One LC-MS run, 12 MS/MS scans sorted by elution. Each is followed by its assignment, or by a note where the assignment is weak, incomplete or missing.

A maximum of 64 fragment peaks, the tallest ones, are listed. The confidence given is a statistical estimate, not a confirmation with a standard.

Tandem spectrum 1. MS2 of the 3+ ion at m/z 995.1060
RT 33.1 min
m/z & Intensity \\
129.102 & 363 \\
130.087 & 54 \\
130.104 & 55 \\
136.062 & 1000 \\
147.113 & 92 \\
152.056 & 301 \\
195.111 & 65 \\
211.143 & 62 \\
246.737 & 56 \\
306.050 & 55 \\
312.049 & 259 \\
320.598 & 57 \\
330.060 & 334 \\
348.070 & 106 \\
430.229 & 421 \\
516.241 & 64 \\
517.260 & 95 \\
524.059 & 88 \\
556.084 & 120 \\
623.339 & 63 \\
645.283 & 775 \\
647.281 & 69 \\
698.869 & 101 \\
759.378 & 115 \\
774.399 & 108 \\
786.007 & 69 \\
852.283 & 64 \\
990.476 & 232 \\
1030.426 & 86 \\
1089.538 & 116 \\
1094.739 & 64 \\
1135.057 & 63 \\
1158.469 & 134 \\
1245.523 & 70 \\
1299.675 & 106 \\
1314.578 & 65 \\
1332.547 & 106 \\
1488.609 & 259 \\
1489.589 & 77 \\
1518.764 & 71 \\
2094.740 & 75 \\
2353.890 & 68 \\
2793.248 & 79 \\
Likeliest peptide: TREEEPC[Carbamidomethyl]QQSSSS[Phospho]PPLVTDKESPGEK with an M+1 precursor (confidence 0.75) / TREEEPC[Carbamidomethyl]QQSSS[Phospho]SPPLVTDKESPGEK with an M+1 precursor (confidence 0.20)
What each peak is (best match): 129.102 -> y1-18; 130.087 -> y1-17; 130.104 -> y1-18 isotope; 147.113 -> y1; 195.111 -> int(PP); 211.143 -> int(PL); 430.229 -> y4; 516.241 -> b4; 517.260 -> y5; 623.339 -> int(PPLVTD); 645.283 -> b5; 698.869 -> y13^2; 774.399 -> y7; 990.476 -> y9; 1030.426 -> b8; 1089.538 -> y10; 1245.523 -> b10; 1299.675 -> y12; 1332.547 -> b11; 1488.609 -> b13-98

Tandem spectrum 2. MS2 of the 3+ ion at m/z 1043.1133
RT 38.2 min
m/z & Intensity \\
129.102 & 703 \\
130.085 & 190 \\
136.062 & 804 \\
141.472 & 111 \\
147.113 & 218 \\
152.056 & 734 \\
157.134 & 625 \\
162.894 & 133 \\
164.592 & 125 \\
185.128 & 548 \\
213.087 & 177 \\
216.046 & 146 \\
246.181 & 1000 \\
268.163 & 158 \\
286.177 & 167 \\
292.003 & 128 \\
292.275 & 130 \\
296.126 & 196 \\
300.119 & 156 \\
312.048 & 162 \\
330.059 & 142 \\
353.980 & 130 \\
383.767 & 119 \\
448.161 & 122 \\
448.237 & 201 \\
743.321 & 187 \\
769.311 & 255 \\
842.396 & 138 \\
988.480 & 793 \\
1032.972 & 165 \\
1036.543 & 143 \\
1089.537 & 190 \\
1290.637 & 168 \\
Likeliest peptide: ALTPDSASSGANPES[Phospho]QEDAETPAKEDSDVK with an M+1 precursor (confidence 0.20) / ALTPDSAS[Phospho]SGANPESQEDAETPAKEDSDVK with an M+1 precursor (confidence 0.10) / ALTPDS[Phospho]ASSGANPESQEDAETPAKEDSDVK with an M+1 precursor (confidence 0.10) / ALTPDSASS[Phospho]GANPESQEDAETPAKEDSDVK with an M+1 precursor (confidence 0.10)
What each peak is (best match): 129.102 -> y1-18; 130.085 -> y1-17; 147.113 -> y1; 157.134 -> a2; 185.128 -> b2; 213.087 -> int(PD); 246.181 -> y2; 268.163 -> b3-18; 286.177 -> b3; 300.119 -> int(PDS); 448.237 -> y4; 988.480 -> y9; 1089.537 -> y10

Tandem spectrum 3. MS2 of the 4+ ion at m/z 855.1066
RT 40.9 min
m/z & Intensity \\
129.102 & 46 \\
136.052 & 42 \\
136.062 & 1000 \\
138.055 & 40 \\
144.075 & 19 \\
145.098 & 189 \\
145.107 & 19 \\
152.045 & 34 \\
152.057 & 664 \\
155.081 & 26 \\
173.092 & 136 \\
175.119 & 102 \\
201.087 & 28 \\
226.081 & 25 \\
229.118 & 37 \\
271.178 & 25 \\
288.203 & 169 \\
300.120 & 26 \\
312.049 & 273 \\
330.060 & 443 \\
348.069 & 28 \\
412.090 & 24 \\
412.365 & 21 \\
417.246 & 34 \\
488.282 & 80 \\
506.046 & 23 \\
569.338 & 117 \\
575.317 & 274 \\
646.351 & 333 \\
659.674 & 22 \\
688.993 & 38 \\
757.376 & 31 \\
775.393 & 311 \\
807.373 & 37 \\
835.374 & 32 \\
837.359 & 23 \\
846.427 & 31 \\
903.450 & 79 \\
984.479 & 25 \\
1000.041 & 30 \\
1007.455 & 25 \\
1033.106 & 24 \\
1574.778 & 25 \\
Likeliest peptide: TAMST[Phospho]PHVAEPAENEHDEQDENGAEASAELR with an M+2 precursor (confidence 0.50) / TAMS[Phospho]TPHVAEPAENEHDEQDENGAEASAELR with an M+2 precursor (confidence 0.35)
From protein: Moesin (Msn, P26041)
What each peak is (best match): 145.098 -> a2; 155.081 -> b2-18; 173.092 -> b2; 175.119 -> y1; 271.178 -> y2-17; 288.203 -> y2; 417.246 -> y3; 488.282 -> y4; 575.317 -> y5; 646.351 -> y6; 757.376 -> y7-18; 775.393 -> y7; 807.373 -> b8-98; 846.427 -> y8; 903.450 -> y9; 1007.455 -> b10-98

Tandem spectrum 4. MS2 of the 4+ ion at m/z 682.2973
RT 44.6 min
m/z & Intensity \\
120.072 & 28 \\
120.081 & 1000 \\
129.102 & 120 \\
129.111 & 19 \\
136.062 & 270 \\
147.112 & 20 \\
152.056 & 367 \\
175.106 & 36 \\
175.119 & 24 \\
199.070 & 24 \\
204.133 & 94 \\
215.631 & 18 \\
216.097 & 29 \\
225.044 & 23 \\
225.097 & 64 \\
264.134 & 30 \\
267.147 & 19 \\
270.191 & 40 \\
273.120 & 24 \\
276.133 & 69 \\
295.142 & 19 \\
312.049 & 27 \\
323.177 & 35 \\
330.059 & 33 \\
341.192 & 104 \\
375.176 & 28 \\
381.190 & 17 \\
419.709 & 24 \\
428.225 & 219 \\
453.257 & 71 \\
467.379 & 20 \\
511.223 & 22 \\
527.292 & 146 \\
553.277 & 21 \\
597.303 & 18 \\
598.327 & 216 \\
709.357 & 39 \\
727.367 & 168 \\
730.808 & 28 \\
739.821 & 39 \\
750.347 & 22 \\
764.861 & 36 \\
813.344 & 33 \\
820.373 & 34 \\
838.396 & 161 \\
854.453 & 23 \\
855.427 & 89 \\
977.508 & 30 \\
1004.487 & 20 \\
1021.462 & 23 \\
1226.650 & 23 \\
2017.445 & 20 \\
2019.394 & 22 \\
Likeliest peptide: RINS[Phospho]SGKES[Phospho]PGSSEFFQEAVSHGK with an M+1 precursor (confidence 0.75) / RINSS[Phospho]GKES[Phospho]PGSSEFFQEAVSHGK with an M+1 precursor (confidence 0.15)
From protein: Mesoderm induction early response protein 1 (Mier1, Q5UAK0)
What each peak is (best match): 120.081 -> immonium F; 129.102 -> y1-18; 129.111 -> a1; 147.112 -> y1; 204.133 -> y2; 225.097 -> int(SH); 267.147 -> int(FF-28); 270.191 -> b2; 276.133 -> int(FQ); 295.142 -> int(FF); 341.192 -> y3; 428.225 -> y4; 453.257 -> b4-98; 511.223 -> b9-98^2; 527.292 -> y5; 597.303 -> b6-98; 598.327 -> y6; 709.357 -> y7-18; 727.367 -> y7; 739.821 -> b14-98^2; 813.344 -> b15-98^2; 838.396 -> y8-17; 855.427 -> y8

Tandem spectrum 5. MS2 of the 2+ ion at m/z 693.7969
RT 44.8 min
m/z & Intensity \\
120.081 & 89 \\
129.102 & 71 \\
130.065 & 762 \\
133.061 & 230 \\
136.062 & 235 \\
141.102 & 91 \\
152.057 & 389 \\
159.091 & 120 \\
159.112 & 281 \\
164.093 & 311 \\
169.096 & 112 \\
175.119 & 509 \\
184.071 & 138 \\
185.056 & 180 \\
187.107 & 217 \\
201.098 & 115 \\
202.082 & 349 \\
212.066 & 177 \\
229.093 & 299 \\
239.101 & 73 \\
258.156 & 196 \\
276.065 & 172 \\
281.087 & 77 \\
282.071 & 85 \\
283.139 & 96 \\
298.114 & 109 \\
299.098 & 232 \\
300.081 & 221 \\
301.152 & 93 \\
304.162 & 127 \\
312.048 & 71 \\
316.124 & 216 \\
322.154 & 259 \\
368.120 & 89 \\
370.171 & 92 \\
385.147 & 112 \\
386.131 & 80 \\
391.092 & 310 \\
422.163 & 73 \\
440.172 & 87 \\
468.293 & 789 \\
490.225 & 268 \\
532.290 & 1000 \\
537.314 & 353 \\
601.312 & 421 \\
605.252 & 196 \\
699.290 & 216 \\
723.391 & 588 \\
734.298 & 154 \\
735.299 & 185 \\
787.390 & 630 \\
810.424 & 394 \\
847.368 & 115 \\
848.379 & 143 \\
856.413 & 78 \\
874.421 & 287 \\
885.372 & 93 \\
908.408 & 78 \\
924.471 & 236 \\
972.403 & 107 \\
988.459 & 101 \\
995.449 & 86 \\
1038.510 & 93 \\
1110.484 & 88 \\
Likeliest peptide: VSNNSWS[Phospho]PIM[Oxidation]R (confidence 0.99)
Formula: C55H88N17O21PS
Theoretical neutral mass: 1385.5799 Da
Bonds covered: 8 of 10
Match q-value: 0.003
From protein: Rho GTPase-activating protein 45 (Arhgap45, Q3TBD2)
What each peak is: 159.091 -> immonium W; 159.112 -> a2; 169.096 -> b2-18; 175.119 -> y1; 187.107 -> b2; 258.156 -> y2-64; 283.139 -> b3-18; 298.114 -> int(SNN-18); 301.152 -> b3; 316.124 -> int(SNN); 322.154 -> y2; 468.293 -> y4-64; 532.290 -> y4; 601.312 -> y5-98; 699.290 -> y5; 787.390 -> y6-98; 874.421 -> y7-98; 885.372 -> y6; 908.408 -> y7-64; 972.403 -> y7; 988.459 -> y8-98

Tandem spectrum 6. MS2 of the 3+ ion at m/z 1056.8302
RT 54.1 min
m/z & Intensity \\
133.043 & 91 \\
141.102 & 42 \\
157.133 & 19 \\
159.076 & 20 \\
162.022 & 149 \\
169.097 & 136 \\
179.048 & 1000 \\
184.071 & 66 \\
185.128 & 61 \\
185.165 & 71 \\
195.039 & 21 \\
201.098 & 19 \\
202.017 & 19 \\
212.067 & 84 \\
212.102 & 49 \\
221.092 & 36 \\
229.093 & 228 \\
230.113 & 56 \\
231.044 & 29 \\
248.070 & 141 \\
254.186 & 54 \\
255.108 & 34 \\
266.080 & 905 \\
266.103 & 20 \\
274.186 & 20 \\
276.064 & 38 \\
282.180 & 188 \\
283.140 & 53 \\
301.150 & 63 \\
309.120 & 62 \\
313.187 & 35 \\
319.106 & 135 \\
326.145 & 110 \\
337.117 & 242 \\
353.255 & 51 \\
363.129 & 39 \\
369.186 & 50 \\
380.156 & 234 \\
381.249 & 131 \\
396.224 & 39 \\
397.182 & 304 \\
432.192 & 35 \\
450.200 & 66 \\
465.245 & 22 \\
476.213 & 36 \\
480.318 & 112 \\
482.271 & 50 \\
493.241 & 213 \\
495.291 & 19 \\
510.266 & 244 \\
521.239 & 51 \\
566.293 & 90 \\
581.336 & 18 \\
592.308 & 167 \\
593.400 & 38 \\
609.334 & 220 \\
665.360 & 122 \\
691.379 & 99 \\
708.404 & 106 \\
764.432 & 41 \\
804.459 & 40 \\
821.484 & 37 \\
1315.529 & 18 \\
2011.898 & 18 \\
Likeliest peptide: NNPAIVVIGNNGQINYDHQNDGATQALASC[Carbamidomethyl] (confidence 0.90)
Formula: C131H206N42O48S
Theoretical neutral mass: 3167.4690 Da
Bonds covered: 12 of 29
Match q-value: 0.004
From protein: Protein ERGIC-53 (Lman1, Q9D0F3)
What each peak is: 133.043 -> immonium C(cam); 141.102 -> int(PA-28); 157.133 -> int(AI-28); 159.076 -> int(AS); 169.097 -> int(PA); 179.048 -> y1; 185.128 -> int(AI); 201.098 -> a2; 212.067 -> b2-17; 212.102 -> int(NP); 229.093 -> b2; 230.113 -> int(TQ); 248.070 -> y2-18; 266.080 -> y2; 282.180 -> int(PAI); 283.140 -> int(NPA); 301.150 -> int(ATQ); 309.120 -> b3-17; 313.187 -> int(QAL); 319.106 -> y3-18; 326.145 -> b3; 337.117 -> y3; 369.186 -> a4; 380.156 -> b4-17; 381.249 -> int(PAIV); 396.224 -> int(NPAI); 397.182 -> b4; 432.192 -> y4-18; 450.200 -> y4; 480.318 -> int(PAIVV); 482.271 -> a5; 493.241 -> b5-17; 510.266 -> b5; 521.239 -> y5; 581.336 -> a6; 592.308 -> b6-17; 593.400 -> int(PAIVVI); 609.334 -> b6; 691.379 -> b7-17; 708.404 -> b7; 804.459 -> b8-17; 821.484 -> b8

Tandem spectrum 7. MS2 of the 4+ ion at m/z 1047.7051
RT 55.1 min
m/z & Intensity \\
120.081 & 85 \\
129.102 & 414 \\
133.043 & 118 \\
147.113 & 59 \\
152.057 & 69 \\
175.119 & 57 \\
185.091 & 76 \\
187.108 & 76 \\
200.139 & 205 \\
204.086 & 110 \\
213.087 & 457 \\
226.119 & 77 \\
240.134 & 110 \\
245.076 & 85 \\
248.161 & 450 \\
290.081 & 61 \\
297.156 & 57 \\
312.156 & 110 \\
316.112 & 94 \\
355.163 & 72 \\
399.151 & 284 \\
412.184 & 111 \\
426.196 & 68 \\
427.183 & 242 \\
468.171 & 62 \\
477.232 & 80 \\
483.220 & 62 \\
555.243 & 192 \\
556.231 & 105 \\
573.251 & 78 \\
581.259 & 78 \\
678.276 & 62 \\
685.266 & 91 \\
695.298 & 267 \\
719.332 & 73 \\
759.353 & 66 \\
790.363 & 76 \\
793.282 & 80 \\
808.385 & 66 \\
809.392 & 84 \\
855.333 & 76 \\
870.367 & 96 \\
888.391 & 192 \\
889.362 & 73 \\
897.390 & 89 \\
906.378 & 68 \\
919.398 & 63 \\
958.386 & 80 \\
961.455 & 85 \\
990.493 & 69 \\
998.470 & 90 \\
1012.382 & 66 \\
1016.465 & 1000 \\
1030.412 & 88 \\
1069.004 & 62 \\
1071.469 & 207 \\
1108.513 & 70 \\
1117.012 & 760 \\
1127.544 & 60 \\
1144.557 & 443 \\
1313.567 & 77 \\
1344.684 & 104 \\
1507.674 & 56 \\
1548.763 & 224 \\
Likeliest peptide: EKDAESVEC[Carbamidomethyl]PDADS[Phospho]LNIPDVDEEGFSIKPEANQNDTK with an M+2 precursor (confidence 0.85)
Formula: C170H266N45O74PS
Theoretical neutral mass: 4184.7893 Da
Bonds covered: 15 of 36
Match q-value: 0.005
From protein: F-BAR domain only protein 2 (Fcho2, Q3UQN2)
What each peak is: 120.081 -> immonium F; 129.102 -> y1-18; 133.043 -> immonium C(cam); 147.113 -> y1; 185.091 -> int(PD-28); 187.108 -> int(SV); 213.087 -> int(PD); 240.134 -> b2-18; 245.076 -> int(DE); 248.161 -> y2; 290.081 -> int(EC[Carbamidomethyl]); 312.156 -> int(PDV); 316.112 -> int(DAE); 355.163 -> b3-18; 399.151 -> int(PDAD); 412.184 -> int(PEAN); 426.196 -> b4-18; 427.183 -> b4-17; 477.232 -> y4; 555.243 -> b5-18; 556.231 -> b5-17; 573.251 -> b5; 685.266 -> int(PDVDEE); 719.332 -> y6; 759.353 -> b7; 790.363 -> y7; 888.391 -> b8; 919.398 -> y8; 961.455 -> y17^2; 998.470 -> y9-18; 1016.465 -> y9; 1030.412 -> b9-18; 1108.513 -> y20-17^2; 1117.012 -> y20^2; 1127.544 -> y10-17; 1144.557 -> y10; 1313.567 -> b35^3; 1344.684 -> y12; 1548.763 -> y14

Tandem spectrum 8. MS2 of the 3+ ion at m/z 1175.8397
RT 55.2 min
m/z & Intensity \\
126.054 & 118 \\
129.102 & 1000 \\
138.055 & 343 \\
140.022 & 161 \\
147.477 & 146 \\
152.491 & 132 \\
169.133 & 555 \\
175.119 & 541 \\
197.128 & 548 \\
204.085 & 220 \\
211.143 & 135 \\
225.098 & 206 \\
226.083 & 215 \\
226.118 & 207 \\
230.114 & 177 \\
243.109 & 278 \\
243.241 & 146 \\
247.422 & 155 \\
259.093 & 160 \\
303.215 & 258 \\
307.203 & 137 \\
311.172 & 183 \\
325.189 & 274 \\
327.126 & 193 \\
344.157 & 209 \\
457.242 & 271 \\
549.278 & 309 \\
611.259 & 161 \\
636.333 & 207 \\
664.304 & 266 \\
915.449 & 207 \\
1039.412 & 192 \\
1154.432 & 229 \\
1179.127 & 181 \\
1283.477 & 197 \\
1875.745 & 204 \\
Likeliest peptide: ITQNPVINGNVTLSDGHS[Phospho]NAEEDMEDDTSWR with an M+1 precursor (confidence 0.45) / ITQNPVINGNVTLS[Phospho]DGHSNAEEDMEDDTSWR with an M+1 precursor (confidence 0.30) / ITQNPVINGNVT[Phospho]LSDGHSNAEEDMEDDTSWR with an M+1 precursor (confidence 0.10)
From protein: Ubiquitin carboxyl-terminal hydrolase 7 (Usp7, Q6A4J8)
What each peak is (best match): 175.119 -> y1; 197.128 -> b2-18; 311.172 -> int(NPV); 325.189 -> b3-18; 344.157 -> int(TQN); 457.242 -> b4; 549.278 -> y4; 636.333 -> b6-17; 664.304 -> y5; 915.449 -> b18-98^2; 1039.412 -> y8; 1154.432 -> y9; 1283.477 -> y10

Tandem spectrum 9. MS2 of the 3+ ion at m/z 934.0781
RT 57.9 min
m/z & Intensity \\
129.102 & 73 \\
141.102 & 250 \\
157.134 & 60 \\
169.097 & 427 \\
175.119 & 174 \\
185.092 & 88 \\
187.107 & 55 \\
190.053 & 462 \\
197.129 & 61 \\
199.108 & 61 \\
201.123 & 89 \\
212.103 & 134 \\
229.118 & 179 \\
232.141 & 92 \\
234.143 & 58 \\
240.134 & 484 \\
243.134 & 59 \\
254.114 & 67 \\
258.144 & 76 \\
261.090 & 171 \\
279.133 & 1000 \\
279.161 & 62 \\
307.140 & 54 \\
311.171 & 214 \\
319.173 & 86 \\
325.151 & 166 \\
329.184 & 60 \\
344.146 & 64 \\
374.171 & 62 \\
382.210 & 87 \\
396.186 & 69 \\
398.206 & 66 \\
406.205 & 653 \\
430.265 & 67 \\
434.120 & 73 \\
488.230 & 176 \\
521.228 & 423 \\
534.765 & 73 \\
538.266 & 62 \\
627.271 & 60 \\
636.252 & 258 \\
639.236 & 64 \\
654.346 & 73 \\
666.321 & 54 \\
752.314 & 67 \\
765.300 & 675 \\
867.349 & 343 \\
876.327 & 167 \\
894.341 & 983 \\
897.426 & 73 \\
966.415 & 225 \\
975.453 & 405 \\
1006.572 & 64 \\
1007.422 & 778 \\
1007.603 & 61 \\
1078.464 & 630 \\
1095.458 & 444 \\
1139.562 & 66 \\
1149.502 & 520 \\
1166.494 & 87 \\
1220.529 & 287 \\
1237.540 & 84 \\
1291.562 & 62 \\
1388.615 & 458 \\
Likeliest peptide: KDS[Phospho]LDLDVEAASSPAAAALEEDDSSGR with an M+1 precursor (confidence 0.99)
Formula: C110H180N31O52P
Theoretical neutral mass: 2798.2131 Da
Bonds covered: 21 of 26
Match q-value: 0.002
From protein: Regulator of microtubule dynamics protein 3 (Rmdn3, Q3UJU9)
What each peak is: 141.102 -> int(PA-28); 169.097 -> int(PA); 175.119 -> y1; 185.092 -> int(SP); 201.123 -> int(LD-28); 229.118 -> int(LD); 232.141 -> y2; 240.134 -> int(PAA); 243.134 -> int(LE); 311.171 -> int(PAAA); 319.173 -> y3; 344.146 -> int(DLD); 382.210 -> int(PAAAA); 406.205 -> y4; 521.228 -> y5; 534.765 -> b10-98^2; 636.252 -> y6; 639.236 -> b5; 654.346 -> b6-98; 752.314 -> b6; 765.300 -> y7; 867.349 -> b7; 876.327 -> y8-18; 894.341 -> y8; 966.415 -> b8; 1007.422 -> y9; 1078.464 -> y10; 1095.458 -> b9; 1139.562 -> b11-98; 1149.502 -> y11; 1166.494 -> b10; 1220.529 -> y12; 1237.540 -> b11; 1291.562 -> y13; 1388.615 -> y14

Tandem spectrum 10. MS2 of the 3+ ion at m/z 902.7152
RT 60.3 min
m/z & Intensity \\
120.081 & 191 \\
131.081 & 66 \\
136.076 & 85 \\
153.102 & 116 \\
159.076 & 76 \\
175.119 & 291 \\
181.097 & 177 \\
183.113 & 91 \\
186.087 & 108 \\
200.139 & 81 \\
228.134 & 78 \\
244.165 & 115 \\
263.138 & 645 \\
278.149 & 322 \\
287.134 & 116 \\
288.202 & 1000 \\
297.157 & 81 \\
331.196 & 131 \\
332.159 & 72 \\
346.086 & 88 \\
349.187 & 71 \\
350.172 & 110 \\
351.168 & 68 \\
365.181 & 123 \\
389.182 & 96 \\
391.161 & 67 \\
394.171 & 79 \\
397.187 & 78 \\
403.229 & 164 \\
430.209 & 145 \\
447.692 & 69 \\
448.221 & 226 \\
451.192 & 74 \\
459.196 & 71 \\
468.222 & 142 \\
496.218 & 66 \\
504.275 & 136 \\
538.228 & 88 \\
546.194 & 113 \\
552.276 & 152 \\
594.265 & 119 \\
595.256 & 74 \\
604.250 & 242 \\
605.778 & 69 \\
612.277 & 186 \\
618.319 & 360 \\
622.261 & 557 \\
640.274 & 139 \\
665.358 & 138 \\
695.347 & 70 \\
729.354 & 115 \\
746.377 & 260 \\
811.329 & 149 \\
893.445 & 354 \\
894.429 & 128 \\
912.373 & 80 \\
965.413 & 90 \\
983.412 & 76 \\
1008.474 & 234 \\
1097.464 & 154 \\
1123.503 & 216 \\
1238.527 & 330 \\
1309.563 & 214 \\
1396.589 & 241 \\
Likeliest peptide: T[Phospho]PPST[Phospho]PPATANLSADDDFQNTDLR with an M+2 precursor (confidence 0.80) / T[Phospho]PPS[Phospho]TPPATANLSADDDFQNTDLR with an M+2 precursor (confidence 0.10)
From protein: Deoxynucleoside triphosphate triphosphohydrolase SAMHD1 (Samhd1, Q60710)
What each peak is (best match): 120.081 -> immonium F; 131.081 -> int(SA-28); 159.076 -> int(SA); 175.119 -> y1; 181.097 -> b2-98; 186.087 -> int(AN); 200.139 -> int(NL-28); 228.134 -> int(NL); 278.149 -> b3-98; 287.134 -> int(TAN); 288.202 -> y2; 346.086 -> int(DDD); 365.181 -> b4-98; 391.161 -> int(DFQ); 403.229 -> y3; 504.275 -> y4; 546.194 -> b5-98; 552.276 -> int(PPATAN); 618.319 -> y5; 729.354 -> y6-17; 746.377 -> y6; 811.329 -> b8-98; 893.445 -> y7; 983.412 -> b10-98; 1008.474 -> y8; 1097.464 -> b11-98; 1123.503 -> y9; 1238.527 -> y10; 1309.563 -> y11; 1396.589 -> y12

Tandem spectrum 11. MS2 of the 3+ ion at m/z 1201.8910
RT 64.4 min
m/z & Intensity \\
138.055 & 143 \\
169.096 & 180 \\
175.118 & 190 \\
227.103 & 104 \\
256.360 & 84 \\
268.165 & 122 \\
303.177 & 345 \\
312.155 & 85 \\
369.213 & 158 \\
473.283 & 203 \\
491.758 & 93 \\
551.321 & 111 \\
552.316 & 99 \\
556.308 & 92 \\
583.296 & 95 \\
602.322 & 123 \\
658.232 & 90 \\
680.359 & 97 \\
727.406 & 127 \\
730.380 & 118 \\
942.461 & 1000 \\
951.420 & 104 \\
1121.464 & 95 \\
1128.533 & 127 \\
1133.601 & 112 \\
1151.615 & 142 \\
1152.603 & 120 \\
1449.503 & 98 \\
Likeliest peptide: GPSPLVTM[Oxidation]T[Phospho]PAVPAVTPVDEESSDGEPDQEAVQR with an M+2 precursor (confidence 0.15) / GPSPLVTM[Oxidation]TPAVPAVT[Phospho]PVDEESSDGEPDQEAVQR with an M+2 precursor (confidence 0.10) / GPSPLVTM[Oxidation]TPAVPAVTPVDEES[Phospho]SDGEPDQEAVQR with an M+2 precursor (confidence 0.10) / GPSPLVTM[Oxidation]TPAVPAVTPVDEESS[Phospho]DGEPDQEAVQR with an M+2 precursor (confidence 0.10)
What each peak is (best match): 169.096 -> int(PA); 175.118 -> y1; 227.103 -> int(EP); 268.165 -> int(PAV); 303.177 -> y2; 312.155 -> int(PVD); 369.213 -> int(PAVT); 473.283 -> y4; 551.321 -> b6; 602.322 -> y5; 730.380 -> y6; 942.461 -> y8; 1128.533 -> y10

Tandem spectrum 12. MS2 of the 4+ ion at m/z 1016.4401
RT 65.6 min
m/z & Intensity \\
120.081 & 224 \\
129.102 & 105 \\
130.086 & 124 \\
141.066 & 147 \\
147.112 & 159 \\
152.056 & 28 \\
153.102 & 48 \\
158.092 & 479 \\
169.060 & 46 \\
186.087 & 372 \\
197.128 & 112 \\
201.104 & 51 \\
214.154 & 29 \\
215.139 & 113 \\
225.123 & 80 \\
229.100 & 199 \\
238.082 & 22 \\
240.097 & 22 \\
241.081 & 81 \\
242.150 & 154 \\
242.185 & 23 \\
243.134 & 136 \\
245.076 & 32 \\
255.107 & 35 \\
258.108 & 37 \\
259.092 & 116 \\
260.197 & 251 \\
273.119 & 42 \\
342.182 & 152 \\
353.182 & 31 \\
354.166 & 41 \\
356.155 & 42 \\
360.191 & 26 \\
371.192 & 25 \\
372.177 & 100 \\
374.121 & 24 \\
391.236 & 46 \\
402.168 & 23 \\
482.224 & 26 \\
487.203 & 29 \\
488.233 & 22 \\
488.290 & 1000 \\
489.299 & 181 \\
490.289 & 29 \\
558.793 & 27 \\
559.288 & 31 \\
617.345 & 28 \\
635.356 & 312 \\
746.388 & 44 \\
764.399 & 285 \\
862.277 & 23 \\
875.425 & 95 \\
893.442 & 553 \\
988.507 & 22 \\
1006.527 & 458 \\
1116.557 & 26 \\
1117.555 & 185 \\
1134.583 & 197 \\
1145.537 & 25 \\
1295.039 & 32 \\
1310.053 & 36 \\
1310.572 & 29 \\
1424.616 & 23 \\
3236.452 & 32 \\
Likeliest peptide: NASTS[Phospho]FQELEDKKELS[Phospho]EESEDEELQLEEFPMLK with an M+1 precursor (confidence 0.25) / NASTS[Phospho]FQELEDKKELSEES[Phospho]EDEELQLEEFPMLK with an M+1 precursor (confidence 0.20) / NASTSFQELEDKKELS[Phospho]EES[Phospho]EDEELQLEEFPMLK with an M+1 precursor (confidence 0.15) / NAST[Phospho]SFQELEDKKELS[Phospho]EESEDEELQLEEFPMLK with an M+1 precursor (confidence 0.10)
What each peak is (best match): 120.081 -> immonium F; 129.102 -> y1-18; 130.086 -> y1-17; 147.112 -> y1; 158.092 -> a2; 169.060 -> b2-17; 186.087 -> b2; 201.104 -> int(PM-28); 214.154 -> int(LQ-28); 215.139 -> int(EL-28); 225.123 -> int(EL-18); 229.100 -> int(PM); 240.097 -> int(QE-18); 241.081 -> int(EE-18); 242.150 -> int(LQ); 242.185 -> y2-18; 243.134 -> int(EL); 245.076 -> int(ED); 255.107 -> b3-18; 258.108 -> int(QE); 259.092 -> int(EE); 260.197 -> y2; 273.119 -> b3; 342.182 -> int(PML); 353.182 -> int(QEL-18); 354.166 -> int(ELE-18); 356.155 -> b4-18; 371.192 -> int(QEL); 372.177 -> int(ELE); 374.121 -> int(EDE); 391.236 -> y3; 487.203 -> int(ELED); 488.290 -> y4; 558.793 -> y9-18^2; 559.288 -> y9-17^2; 635.356 -> y5; 746.388 -> y6-18; 764.399 -> y6; 893.442 -> y7; 988.507 -> y8-18; 1006.527 -> y8; 1117.555 -> y9-17; 1134.583 -> y9

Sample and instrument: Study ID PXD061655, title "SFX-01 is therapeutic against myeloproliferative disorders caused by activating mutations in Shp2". Species sampled: Mus musculus. Sample conditions: material: CD11b+ myeloid bone marrow cells; genotype: Ptpn11 D61G heterozygous; time: 2 h; medium: serum-free medium; extract: TiO2-enriched phosphopeptides. The protease here was trypsin. Instrument used: Q Exactive.